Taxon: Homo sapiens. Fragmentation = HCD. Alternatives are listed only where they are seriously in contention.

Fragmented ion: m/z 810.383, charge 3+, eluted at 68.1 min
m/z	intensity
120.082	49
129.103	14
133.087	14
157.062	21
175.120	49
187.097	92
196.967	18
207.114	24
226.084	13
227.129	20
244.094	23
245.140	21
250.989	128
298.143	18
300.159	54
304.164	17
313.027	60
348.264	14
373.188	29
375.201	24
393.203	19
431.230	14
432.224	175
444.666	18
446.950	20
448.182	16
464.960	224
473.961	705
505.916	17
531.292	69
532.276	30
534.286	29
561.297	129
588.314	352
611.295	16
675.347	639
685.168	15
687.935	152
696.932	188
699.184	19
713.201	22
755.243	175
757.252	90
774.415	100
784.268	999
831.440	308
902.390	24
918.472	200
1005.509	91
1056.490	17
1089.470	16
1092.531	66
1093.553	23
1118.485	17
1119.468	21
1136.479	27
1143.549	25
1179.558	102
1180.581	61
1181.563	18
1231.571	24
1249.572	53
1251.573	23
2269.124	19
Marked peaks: y1 = 175.120 | y2 = 304.164 | y3 = 375.201 | y4 = 432.224 | y5 = 531.292 | y6 = 588.314 | y7 = 675.347 | y8 = 774.415 | y9 = 831.440 | y10 = 918.472 | y11 = 1005.509 | y12 = 1092.531 | y13 = 1179.558 | y23 = 2269.124 | F immonium = 120.082
Putative peptide: C(cam)LAPSTLC(cam)SFISSSSGVSGVGAER, probability 90%
Modifications: carbamidomethylation on C1 and carbamidomethylation on C8; Intensity explained: 37%; Cleavages seen: 14 of 23; Neutral mass: 2428.127 Da